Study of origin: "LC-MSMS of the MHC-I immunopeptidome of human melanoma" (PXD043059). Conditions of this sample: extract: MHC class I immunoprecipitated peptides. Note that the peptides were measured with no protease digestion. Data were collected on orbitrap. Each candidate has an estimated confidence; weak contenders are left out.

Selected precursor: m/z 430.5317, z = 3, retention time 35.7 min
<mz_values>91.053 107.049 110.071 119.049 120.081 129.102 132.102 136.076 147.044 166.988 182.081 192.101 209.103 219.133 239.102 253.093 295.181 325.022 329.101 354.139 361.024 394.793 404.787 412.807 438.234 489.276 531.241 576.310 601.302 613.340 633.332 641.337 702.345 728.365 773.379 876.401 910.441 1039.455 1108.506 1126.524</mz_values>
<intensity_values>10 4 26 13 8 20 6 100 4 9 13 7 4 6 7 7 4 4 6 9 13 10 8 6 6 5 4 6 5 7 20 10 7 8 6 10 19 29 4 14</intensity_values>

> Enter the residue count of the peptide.
Number of residues: 11.

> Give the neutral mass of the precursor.
Using (m/z − 1.00728) × 3, the mass is 1288.573 Da.

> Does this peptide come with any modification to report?
Modifications to report: none.

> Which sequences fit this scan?
- YTDHATYKAGY (prob. 0.99)

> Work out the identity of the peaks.
110.071 -> immonium H, 136.076 -> immonium Y, 182.081 -> y1+, 209.103 -> int. HA, 239.102 -> y2+, 253.093 -> int. DH, 354.139 -> int. TDH, 438.234 -> y4+, 601.302 -> y5+, 702.345 -> y6+, 773.379 -> y7+, 910.441 -> y8+, 1108.506 -> b10+, 1126.524 -> y10+